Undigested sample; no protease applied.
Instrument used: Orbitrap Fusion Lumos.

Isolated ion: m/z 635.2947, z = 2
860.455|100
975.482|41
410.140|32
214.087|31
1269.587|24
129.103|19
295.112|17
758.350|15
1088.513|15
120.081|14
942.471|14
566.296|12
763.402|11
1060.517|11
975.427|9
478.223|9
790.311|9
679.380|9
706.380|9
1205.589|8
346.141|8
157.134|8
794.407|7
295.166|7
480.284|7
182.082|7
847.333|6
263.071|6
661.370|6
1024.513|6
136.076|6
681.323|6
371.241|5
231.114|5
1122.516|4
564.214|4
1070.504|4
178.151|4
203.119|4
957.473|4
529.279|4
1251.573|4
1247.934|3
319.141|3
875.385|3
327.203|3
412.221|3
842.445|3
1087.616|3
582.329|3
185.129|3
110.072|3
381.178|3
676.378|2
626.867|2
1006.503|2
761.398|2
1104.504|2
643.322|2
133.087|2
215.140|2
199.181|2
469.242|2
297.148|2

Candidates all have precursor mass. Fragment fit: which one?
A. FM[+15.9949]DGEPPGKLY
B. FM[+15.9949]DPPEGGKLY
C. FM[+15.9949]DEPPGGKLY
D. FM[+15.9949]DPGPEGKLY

D: FM[+15.9949]DPGPEGKLY. Matched fragment ions of the b and y series: 12 for A, 13 for B, 12 for C and 15 for D.

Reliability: confident
Annotated peaks: [(860.455, "y8"), (975.482, "y9"), (410.140, "b3"), (1269.587, "precursor"), (295.112, "b2"), (1088.513, "b10"), (120.081, "immonium F"), (566.296, "int PGPEGK"), (763.402, "y7"), (1060.517, "a10"), (975.427, "b9"), (790.311, "b7"), (706.380, "y6"), (346.141, "b3-CH4SO"), (295.166, "y2"), (480.284, "y4"), (182.082, "y1"), (847.333, "b8"), (263.071, "int M[+15.9949]D"), (1024.513, "b10-CH4SO"), (136.076, "immonium Y"), (231.114, "b2-CH4SO"), (1122.516, "y10"), (564.214, "b5"), (1070.504, "b10-H2O"), (957.473, "y9-H2O"), (412.221, "int PEGK"), (842.445, "y8-H2O"), (381.178, "int PGPE"), (1104.504, "y10-H2O")]